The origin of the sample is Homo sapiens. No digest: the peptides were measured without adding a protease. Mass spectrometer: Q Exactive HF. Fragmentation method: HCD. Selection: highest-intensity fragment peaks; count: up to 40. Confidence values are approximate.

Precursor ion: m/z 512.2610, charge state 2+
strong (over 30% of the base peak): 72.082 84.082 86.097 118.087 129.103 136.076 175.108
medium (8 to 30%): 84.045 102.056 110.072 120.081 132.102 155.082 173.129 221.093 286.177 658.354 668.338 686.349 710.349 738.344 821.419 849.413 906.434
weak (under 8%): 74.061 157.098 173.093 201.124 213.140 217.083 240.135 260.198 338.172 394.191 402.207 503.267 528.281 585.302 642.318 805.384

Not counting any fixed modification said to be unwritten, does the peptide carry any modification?
No, there is none to report.

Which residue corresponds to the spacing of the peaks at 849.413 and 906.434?
A gap of 57.021 fits glycine (G), residue mass 57.021.

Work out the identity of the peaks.
imm(V)	72.082
imm(T)	74.061
imm(E-H2O)	84.045
imm(L/I)	86.097
imm(E)	102.056
y1	118.087
imm(Y)	136.076
y2-H2O	157.098
y2	175.108
YG internal	221.093
y3	338.172
b4	528.281
b5	585.302
a6	658.354
b6-H2O	668.338
b6	686.349
a7	821.419
b7	849.413
b8	906.434

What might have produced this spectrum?
RIEEGTYGV
Posterior probability: 0.99
Not ruled out: -

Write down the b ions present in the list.
b4, b5, b6, b7 and b8.

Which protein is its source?
Cyclin-dependent kinase 11A (CDK11A, Q9UQ88), residues 431 to 439; it is shared, with other genes numbering 1.